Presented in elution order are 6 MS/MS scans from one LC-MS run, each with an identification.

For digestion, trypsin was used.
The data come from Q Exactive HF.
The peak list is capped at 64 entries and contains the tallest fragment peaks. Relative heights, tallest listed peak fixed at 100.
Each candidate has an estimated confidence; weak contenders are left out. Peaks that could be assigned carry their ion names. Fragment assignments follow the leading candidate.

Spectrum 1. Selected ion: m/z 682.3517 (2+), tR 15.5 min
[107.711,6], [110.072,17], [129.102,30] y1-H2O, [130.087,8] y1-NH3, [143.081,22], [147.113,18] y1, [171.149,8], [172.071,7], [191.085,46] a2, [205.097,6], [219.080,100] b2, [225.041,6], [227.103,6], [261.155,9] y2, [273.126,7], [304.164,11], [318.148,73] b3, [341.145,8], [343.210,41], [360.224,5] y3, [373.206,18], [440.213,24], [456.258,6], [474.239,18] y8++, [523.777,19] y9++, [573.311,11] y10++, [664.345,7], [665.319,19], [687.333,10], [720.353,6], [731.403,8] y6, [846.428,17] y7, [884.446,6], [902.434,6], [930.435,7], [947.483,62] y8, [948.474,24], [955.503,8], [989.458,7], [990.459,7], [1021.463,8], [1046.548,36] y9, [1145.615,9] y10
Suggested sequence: SMVVTDNKEVNK
Estimated probability: 90%
Order not fixed by the main ion series: S1-M2, N7-E9

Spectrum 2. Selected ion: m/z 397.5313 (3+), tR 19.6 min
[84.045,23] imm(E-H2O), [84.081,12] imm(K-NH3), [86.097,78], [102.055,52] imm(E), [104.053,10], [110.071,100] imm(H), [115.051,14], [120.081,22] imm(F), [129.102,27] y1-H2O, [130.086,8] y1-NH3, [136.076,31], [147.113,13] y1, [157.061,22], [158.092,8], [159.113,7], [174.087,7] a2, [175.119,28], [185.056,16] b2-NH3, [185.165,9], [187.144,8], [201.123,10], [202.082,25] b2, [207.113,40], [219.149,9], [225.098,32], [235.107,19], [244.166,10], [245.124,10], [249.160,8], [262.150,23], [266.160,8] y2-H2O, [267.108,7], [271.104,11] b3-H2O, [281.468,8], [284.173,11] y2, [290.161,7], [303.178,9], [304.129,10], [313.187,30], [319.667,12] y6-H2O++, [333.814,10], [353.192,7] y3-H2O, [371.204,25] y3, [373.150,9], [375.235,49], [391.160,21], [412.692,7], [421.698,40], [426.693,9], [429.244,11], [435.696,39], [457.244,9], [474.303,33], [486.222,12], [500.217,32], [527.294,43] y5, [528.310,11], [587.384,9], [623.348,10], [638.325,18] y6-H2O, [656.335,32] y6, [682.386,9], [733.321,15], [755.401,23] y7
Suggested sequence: SNSFVEGVSHK
Estimated probability: 99%
Order not fixed by the main ion series: S1-N2, S3-F4, G7-V8

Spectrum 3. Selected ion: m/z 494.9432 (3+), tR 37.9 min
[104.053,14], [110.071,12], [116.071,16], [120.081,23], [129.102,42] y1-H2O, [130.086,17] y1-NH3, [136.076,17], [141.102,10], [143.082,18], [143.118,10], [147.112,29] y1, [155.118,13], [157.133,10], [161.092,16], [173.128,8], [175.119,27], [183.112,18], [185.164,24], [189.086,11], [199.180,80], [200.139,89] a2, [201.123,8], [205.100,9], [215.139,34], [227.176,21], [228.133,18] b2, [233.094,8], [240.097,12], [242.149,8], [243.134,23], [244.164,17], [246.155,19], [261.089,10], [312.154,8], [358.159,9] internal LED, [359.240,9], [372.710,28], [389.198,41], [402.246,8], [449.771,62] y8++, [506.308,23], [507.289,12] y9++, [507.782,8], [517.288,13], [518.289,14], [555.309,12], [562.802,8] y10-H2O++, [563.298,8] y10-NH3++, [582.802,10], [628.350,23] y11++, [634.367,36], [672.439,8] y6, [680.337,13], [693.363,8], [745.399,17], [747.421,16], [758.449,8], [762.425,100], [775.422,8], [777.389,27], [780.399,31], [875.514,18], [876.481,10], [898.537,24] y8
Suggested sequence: NILEDPELKNAVK
Estimated probability: 90%
Order not fixed by the main ion series: N1-I2, L3-E4, P6-E7, L8-V12

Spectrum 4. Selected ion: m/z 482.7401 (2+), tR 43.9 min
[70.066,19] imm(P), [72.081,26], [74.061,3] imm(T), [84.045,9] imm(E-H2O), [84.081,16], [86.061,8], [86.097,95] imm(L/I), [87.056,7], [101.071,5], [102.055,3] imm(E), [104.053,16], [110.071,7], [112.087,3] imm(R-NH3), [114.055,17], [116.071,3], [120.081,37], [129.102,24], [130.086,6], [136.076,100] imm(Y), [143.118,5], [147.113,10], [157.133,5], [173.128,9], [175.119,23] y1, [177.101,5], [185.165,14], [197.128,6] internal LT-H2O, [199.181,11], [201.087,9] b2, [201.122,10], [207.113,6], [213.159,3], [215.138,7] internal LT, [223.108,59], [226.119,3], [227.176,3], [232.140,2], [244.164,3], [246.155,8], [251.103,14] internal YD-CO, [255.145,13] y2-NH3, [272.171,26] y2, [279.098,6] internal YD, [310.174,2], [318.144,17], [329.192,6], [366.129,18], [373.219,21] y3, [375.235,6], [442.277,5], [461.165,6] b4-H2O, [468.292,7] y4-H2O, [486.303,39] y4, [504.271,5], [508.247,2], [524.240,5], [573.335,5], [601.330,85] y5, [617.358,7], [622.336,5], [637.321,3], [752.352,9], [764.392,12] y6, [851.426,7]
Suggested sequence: AEYDLTPR
Estimated probability: 99%
Order not fixed by the main ion series: A1-E2

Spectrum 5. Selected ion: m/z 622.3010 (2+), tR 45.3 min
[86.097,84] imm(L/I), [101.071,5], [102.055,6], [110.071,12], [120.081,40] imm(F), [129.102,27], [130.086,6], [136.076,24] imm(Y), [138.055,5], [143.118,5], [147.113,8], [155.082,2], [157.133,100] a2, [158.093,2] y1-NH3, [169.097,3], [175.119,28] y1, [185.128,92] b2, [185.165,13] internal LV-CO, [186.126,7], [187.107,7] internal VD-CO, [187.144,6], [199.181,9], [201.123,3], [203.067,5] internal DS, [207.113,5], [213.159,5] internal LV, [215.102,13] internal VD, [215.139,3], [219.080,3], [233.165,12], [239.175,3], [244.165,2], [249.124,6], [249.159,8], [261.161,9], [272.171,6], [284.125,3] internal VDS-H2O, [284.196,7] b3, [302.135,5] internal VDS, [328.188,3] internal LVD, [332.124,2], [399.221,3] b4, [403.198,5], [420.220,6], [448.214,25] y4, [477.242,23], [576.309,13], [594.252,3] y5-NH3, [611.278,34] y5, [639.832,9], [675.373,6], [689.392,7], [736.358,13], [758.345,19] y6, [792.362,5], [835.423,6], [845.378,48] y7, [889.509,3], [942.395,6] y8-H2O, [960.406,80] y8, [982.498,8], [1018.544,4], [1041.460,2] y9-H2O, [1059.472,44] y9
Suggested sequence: ALVDSFYGTDR
Estimated probability: 99%
Order not fixed by the main ion series: A1-L2, G8-D10

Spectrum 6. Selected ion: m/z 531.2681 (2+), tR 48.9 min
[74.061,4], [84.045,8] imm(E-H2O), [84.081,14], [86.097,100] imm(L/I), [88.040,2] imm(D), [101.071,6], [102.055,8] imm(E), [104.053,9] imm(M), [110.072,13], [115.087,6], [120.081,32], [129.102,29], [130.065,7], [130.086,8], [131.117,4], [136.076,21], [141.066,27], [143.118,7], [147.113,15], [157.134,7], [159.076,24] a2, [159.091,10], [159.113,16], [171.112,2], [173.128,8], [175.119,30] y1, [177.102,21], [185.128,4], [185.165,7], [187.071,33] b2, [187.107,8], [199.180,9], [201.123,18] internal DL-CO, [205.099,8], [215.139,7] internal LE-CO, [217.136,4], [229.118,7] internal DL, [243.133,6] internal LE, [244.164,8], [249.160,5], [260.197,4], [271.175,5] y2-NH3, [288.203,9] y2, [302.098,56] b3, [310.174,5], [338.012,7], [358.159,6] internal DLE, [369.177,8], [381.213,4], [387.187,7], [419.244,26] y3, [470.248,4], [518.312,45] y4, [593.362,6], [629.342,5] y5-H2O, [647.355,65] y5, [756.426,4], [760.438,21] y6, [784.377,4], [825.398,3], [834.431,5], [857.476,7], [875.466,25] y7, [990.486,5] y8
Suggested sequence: ADDLEVMLR
Estimated probability: 99%
Order not fixed by the main ion series: none